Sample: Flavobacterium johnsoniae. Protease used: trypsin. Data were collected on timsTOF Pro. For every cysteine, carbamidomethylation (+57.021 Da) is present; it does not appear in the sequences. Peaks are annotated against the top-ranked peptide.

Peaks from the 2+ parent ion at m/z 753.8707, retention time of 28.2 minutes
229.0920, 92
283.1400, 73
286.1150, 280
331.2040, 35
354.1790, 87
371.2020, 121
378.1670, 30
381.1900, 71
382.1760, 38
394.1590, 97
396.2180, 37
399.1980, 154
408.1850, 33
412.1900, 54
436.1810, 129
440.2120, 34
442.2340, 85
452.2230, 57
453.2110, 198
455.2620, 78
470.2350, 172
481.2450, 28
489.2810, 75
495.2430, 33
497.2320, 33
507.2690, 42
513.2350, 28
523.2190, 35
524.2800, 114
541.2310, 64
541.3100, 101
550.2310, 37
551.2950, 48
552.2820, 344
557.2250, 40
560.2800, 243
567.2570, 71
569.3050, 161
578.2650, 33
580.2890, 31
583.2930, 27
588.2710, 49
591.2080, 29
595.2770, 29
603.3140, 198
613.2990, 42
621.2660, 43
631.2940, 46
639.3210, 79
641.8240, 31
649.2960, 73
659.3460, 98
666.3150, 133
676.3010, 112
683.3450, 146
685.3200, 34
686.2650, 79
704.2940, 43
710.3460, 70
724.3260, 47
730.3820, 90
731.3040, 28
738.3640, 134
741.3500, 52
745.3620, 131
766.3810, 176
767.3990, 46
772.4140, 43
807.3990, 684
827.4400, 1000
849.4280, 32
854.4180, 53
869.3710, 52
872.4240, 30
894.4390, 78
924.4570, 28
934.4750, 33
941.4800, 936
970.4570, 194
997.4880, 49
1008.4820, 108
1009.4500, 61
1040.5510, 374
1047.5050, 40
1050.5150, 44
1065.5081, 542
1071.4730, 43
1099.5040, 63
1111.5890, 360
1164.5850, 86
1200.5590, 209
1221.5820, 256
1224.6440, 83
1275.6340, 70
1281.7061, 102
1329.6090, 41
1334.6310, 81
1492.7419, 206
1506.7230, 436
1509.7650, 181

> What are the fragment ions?
489.2810 y4, 603.3140 y5 +N, 766.3810 y6 +Y, 894.4390 y7 +Q, 1008.4820 y8 +N, 1065.5081 y9 +G, 1164.5850 y10 +V, 1221.5820 y11 +G, 442.2340 b5, 613.2990 b7 +GN, 741.3500 b8 +Q, 1047.5050 y9-H2O, 481.2450 b6-H2O, 595.2770 b7-H2O, 724.3260 b8-NH3, 745.3620 prec-NH3(2+), 1506.7230 prec

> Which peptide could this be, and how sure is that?
N[+0.9840]GIGVGNQYNNSLR [0.95]

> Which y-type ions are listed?
y4, y5, y6, y7, y8, y9, y10 and y11.